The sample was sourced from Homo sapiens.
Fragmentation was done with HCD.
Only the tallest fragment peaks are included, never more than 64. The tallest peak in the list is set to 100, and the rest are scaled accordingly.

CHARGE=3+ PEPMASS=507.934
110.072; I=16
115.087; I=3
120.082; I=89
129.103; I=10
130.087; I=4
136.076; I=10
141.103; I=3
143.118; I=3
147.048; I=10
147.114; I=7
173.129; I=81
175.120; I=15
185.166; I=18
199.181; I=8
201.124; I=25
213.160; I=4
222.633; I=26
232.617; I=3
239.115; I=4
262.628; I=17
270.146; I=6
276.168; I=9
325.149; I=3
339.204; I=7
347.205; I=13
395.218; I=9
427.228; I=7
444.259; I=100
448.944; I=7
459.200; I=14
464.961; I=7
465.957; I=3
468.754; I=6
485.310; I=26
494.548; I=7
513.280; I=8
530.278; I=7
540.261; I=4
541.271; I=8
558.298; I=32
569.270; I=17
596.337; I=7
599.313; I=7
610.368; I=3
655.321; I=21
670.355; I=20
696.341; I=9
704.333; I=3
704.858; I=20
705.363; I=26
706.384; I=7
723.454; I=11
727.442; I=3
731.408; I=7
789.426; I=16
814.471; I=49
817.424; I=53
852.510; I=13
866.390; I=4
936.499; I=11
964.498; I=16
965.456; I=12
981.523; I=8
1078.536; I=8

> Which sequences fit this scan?
IVDRDAFFNPATR (99%)

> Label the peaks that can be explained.
  175.120 y1
  276.168 y2
  347.205 y3
  444.259 y4
  222.633 y4^2
  558.298 y5
  655.321 y11^2
  704.858 y12^2
  213.160 b2
  599.313 b5
  670.355 b6
  817.424 b7
  964.498 b8
  1078.536 b9
  427.228 y4-NH3
  541.271 y5-NH3
  696.341 y12-NH3^2
  185.166 a2
  789.426 a7
  936.499 a8
  270.146 int. PAT
  120.082 Imm-F
  705.363 y12^2 isotope

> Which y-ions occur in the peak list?
y1, y2, y3, y4, y5, y11 and y12.

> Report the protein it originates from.
Anoctamin-6 (ANO6, Q4KMQ2), residues 196 to 208.